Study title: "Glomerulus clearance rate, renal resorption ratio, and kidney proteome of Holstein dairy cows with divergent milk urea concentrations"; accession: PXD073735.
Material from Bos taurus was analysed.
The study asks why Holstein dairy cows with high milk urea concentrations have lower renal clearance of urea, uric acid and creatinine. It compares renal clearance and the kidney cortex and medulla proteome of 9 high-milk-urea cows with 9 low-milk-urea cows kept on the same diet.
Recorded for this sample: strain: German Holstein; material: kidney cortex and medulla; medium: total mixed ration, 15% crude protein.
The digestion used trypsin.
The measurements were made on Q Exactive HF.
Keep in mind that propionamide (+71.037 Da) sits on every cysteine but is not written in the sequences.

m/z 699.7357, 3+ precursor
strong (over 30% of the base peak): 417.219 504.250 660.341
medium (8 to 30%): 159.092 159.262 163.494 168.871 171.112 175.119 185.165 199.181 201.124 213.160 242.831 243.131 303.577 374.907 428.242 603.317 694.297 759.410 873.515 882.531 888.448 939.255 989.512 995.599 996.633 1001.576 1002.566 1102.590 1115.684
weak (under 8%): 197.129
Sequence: VLISNLLELLTEVGVSGQGR, 99%
Modified residues: none
Elemental formula: C92H161N25O30
Precursor error: +0.5 ppm
Backbone bonds with an ion: 11 of 19
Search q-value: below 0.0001
Taxon: Bos taurus
Precursor neutral mass: 2096.185 Da
Order taken from the database: V1-L2, I3-E8, G17-G19
Annotated peaks:
y1	175.119
y4	417.219
y5	504.250
y6	603.317
y7	660.341
y8	759.410
y9	888.448
y10	989.512
y11	1102.590
b2	213.160
b8	882.531
b9	995.599
a2	185.165
internal IS	201.124